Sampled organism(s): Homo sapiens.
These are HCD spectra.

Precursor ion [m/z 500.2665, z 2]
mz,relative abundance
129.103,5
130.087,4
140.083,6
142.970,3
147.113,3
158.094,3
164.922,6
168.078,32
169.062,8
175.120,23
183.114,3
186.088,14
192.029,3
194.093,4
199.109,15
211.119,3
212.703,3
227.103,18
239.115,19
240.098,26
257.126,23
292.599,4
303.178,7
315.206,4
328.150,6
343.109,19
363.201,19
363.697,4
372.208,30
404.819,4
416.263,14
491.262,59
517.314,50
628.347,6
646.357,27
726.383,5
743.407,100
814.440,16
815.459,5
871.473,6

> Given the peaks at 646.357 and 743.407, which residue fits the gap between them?
A gap of 97.050 fits proline (P), residue mass 97.053.

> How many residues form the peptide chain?
Peptide length = 9 residues.

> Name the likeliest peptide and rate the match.
QGAPETLQR 0.99

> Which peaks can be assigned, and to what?
- y1+, 175.12
- y2+, 303.18
- y3+, 416.26
- y4+, 517.31
- y5+, 646.36
- y6+, 743.41
- y6++, 372.21
- y7+, 814.44
- y8+, 871.47
- b2+, 186.09
- b3+, 257.13
- y5-H2O+, 628.35
- y6-NH3+, 726.38
- y6-H2O++, 363.20
- y6-NH3++, 363.70
- b2-H2O+, 168.08
- b2-NH3+, 169.06
- b3-H2O+, 239.12
- b3-NH3+, 240.10
- a2+, 158.09
- prec-H2O++, 491.26
- int PE-CO, 199.11
- int PE, 227.10
- int PET, 328.15